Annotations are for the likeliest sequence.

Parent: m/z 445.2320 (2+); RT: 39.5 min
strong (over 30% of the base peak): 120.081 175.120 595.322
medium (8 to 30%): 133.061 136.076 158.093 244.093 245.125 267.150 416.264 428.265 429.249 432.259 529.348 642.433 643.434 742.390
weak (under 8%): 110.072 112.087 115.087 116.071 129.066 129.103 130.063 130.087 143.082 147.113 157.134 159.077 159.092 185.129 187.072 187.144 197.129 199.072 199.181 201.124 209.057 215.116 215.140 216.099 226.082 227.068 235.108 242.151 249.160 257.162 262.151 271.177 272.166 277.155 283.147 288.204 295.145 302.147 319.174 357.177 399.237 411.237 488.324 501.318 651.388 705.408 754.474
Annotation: 175.120 = y1, 319.174 = y3, 432.259 = y4, 595.322 = y5, 742.390 = y6, 295.145 = b2, 158.093 = y1-NH3, 215.116 = y2-NH3, 302.147 = y3-NH3, 267.150 = a2, 201.124 = internal LS, 249.160 = internal YL-CO, 277.155 = internal YL, 112.087 = imm. R-NH3, 120.081 = imm. F, 136.076 = imm. Y
Sequence: FFYLSGR (good, 95%)
Modifications: none
Molecular formula: C44H60N10O10
Calculated mass: 888.4494 Da
Cleavages seen: 5 of 6
Neutral mass: 888.449 Da

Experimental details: Protease used: trypsin. Ion dissociation was performed by HCD.